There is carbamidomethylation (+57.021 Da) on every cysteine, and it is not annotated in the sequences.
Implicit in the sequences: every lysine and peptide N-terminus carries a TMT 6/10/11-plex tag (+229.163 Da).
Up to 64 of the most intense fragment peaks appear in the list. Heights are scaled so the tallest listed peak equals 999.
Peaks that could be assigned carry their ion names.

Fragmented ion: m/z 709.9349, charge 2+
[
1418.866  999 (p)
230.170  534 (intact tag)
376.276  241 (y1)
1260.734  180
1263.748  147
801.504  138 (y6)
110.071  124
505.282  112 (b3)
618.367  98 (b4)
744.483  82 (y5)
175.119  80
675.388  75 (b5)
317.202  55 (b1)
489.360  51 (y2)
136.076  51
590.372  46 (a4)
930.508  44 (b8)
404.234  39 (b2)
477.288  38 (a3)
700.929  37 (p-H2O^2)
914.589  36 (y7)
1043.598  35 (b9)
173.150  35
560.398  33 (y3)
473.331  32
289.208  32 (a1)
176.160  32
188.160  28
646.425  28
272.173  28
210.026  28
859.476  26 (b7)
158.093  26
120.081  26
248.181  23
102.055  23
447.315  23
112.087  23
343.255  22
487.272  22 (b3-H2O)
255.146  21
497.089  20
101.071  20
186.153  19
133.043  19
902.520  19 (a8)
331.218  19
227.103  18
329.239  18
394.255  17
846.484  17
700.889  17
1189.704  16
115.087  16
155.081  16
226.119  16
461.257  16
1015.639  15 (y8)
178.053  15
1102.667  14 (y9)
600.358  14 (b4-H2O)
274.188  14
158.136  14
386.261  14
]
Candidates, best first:
#1 SSTLGPSALK | 99%
Modifications: only the fixed ones | Mass error: +0.4 ppm | Matched intensity: 69% | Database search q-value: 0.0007 | Protein: DNA/RNA-binding protein KIN17 (KIN, O60870) | Residues: 222-231 | Organism: Homo sapiens | Precursor neutral mass: 1417.855 Da | Residues whose order the peaks leave open: P6-S7

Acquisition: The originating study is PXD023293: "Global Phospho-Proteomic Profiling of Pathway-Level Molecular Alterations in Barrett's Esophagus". The biological source of the sample is Homo sapiens. Recorded for this sample: material: esophageal biopsy; multiplexed: Barrett's esophagus, paired adjacent normal and non-Barrett's control biopsies. Enzyme used for proteolysis: trypsin. Note that the instrument was Q Exactive HF-X. Fragments with a clear isotope pattern were recalculated as singly charged ions.